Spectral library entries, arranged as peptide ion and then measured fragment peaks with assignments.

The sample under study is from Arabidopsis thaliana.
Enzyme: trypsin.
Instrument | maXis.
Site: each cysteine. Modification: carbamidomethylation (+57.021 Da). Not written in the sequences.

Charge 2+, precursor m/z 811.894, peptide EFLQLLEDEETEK
243.13/16 [LE internal] | 249.12/14 [a2]
259.10/13 [b2-H2O] | 261.16/11 [FL internal]
277.12/19 [b2] | 304.13/10
326.17/10 | 341.22/10
360.19/11 | 372.19/67 [b3-H2O]
377.20/21 [y3] | 389.22/12 [FLQ internal]
390.20/26 [b3] | 403.20/10
414.20/10 | 417.21/12
421.21/15 | 429.20/11
460.24/10 | 472.26/18
488.23/12 [y4-H2O] | 500.25/30 [b4-H2O]
501.24/10 [b4-NH3] | 503.25/11
503.29/13 | 516.28/18
518.26/27 [b4] | 544.28/11
570.34/49 | 596.31/10
613.33/23 [b5-H2O] | 615.37/15
625.34/10 | 631.34/19 [b5]
638.29/11 | 647.33/13
663.84/10 | 673.84/17 [y11 2+]
675.35/12 | 744.37/12
750.31/35 [y6] | 761.39/21
803.40/10 | 808.42/14
809.34/18 | 809.44/57
860.44/16 | 879.36/100 [y7]
891.45/14 | 899.45/12
909.48/10 | 912.96/11
952.48/13 | 992.44/93 [y8]
1005.46/17 | 1009.52/21
1028.50/16 | 1096.56/63
1099.60/17 | 1105.53/85 [y9]
1209.64/14 | 1216.56/16 [y10-NH3]
1233.59/17 [y10] | 1310.68/16
Match probability: 0.99

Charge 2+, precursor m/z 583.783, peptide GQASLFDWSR
218.15/10 | 222.12/18
227.13/11 | 231.10/9
235.12/9 | 239.10/16
254.15/18 | 257.12/12 [b3]
258.14/22 | 260.20/12
262.15/11 [y2] | 280.11/13
284.12/17 | 305.16/11
317.12/13 | 321.16/13
326.17/11 | 327.14/12
338.20/11 | 339.17/11
341.18/10 | 344.18/11
354.19/10 | 358.12/10
376.18/14 | 385.14/25
389.22/11 | 393.21/9
403.23/36 | 425.17/10
431.19/10 | 448.23/100 [y3]
456.18/10 | 458.23/11
463.19/10 | 492.29/11
500.21/12 | 511.27/11
515.22/11 | 515.30/11
520.76/13 | 529.31/21
532.27/13 | 563.26/31 [y4]
577.28/10 | 595.32/34
603.31/22 | 670.33/9
689.40/22 | 701.37/10
708.41/13 | 710.32/51 [y5]
716.40/47 | 722.35/9
761.38/10 | 770.45/35
776.43/20 | 823.41/24 [y6]
829.48/12 | 887.44/11
910.45/53 [y7] | 958.52/26
963.46/10 [y8-H2O] | 981.48/68 [y8]
Match probability: 0.99

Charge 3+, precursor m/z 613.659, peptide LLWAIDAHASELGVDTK
242.15/15 | 248.16/28 [y2]
258.13/22 | 261.12/21
265.12/16 | 277.12/28
343.20/19 | 348.15/18
371.19/17 | 385.26/26 [a3]
392.18/18 | 407.19/57
420.14/26 | 423.72/19
456.29/26 | 518.26/38
550.78/16 | 560.30/51
569.38/46 | 605.30/26
610.30/23 | 610.83/16
611.26/32 | 611.42/21
615.32/31 | 615.37/40
632.36/29 [y6] | 634.27/16
637.30/84 | 673.39/30
678.34/32 [y13 2+] | 682.45/20
683.31/16 | 693.38/17
694.33/20 | 713.86/53 [y14 2+]
722.34/20 | 732.37/15
743.91/21 | 750.38/100
753.52/16 | 765.37/27
773.89/19 | 802.43/20
803.42/15 | 806.90/39 [y15 2+]
807.41/43 [y15 2+ 13C] | 836.94/33
837.40/18 | 838.42/16
845.52/25 | 848.43/24 [y8]
861.42/37 | 863.44/26 [y16 2+]
878.45/31 | 883.37/24
905.41/19 | 909.53/16
917.46/41 | 919.47/31 [y9]
991.53/25 [b9] | 992.53/41
996.45/22 | 1056.54/23 [y10]
Match probability: 0.99